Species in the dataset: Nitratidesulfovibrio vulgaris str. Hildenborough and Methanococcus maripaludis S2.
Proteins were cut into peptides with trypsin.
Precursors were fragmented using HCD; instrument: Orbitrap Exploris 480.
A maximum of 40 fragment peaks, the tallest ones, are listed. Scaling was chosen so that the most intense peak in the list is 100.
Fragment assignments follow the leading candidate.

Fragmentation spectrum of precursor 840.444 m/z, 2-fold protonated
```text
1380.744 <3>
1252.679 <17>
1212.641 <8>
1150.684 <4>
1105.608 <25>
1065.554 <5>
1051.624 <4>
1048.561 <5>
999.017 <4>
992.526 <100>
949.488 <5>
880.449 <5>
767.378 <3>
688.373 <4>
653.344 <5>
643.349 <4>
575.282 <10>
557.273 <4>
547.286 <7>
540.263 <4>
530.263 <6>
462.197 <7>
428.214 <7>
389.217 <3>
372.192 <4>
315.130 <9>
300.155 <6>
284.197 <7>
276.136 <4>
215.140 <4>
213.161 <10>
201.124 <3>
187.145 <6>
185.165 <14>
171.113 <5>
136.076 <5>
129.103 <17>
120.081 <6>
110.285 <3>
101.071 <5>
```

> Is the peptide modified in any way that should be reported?
No, none.

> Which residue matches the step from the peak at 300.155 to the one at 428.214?
Between the peaks lies a gap of 128.059, matching glutamine (Q), for which the residue mass is 128.059.

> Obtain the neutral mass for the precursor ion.
1678.873 Da = 2 × (m/z − 1.00728).

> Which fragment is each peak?
mz,ion
540.263,y4
653.344,y5 +I
992.526,y8 +PLE
1105.608,y9 +L
1252.679,y10 +F
1380.744,y11 +Q
171.113,b2 +IG
300.155,b3 +E
428.214,b4 +Q
575.282,b5 +F
688.373,b6 +L
557.273,b5-H2O
547.286,a5
276.136,QF internal
315.130,GEQ internal
389.217,QFL internal
462.197,GEQF internal
101.071,imm. Q
120.081,imm. F

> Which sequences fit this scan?
IGEQFLPLEIMFSR (prob. 99%)